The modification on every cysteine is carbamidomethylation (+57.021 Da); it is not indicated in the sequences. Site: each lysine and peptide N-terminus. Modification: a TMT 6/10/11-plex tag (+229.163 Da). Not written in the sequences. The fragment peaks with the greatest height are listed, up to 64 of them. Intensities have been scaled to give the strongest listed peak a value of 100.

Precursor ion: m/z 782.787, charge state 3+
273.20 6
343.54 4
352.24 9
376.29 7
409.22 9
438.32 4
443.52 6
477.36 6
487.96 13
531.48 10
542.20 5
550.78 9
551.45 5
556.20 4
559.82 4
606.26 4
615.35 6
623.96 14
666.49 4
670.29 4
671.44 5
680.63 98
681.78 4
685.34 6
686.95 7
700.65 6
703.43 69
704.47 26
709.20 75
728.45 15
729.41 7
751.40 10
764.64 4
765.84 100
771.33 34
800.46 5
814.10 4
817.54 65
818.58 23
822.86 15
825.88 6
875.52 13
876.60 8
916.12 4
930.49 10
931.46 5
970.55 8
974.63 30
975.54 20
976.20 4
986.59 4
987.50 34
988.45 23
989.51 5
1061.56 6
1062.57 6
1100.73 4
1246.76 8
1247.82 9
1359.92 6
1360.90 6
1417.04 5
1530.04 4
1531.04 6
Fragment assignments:
ion	m/z
y4 2+	352.24
y1	376.29
y5 2+	409.22
y2	477.36
b7 2+	487.96
b8 2+	531.48
b9-H2O 2+ or y8 2+	550.78
b9 2+	559.82
b4	615.35
b10 2+	623.96
b11-H2O 2+	671.44
b11 2+	680.63
y4-H2O	685.34
y11 2+	686.95
y4	703.43
y4 iso1	704.47
b12 2+	709.20
b5	728.45
b5 iso1	729.41
b13 2+	765.84
y5-NH3	800.46
y5	817.54
y5 iso1	818.58
b14 2+	822.86
b6	875.52
b6 iso1	876.60
y6	930.49
y6 iso1	931.46
y7-NH3	970.55
b7	974.63
b7 iso1	975.54
y7	987.50
y7 iso1	988.45
b8	1061.56
b10	1246.76
b11	1359.92
b11 iso1	1360.90
b13	1530.04
Peptide matches:
1) IGNTLFVSGQIGINPETK (confidence 99%)
PTMs: only the fixed ones
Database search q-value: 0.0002
Observed mass: 2345.339 Da

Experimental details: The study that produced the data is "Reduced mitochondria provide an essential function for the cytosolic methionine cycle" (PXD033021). Sample organism: Paratrimastix pyriformis. Sample details: material: cells; tmt channels: differential centrifugation subcellular fractions (LOPIT). Digest: trypsin. Recorded with CID fragmentation (instrument: Orbitrap Fusion). Fragment masses are of low resolution, good to about 0.5 m/z.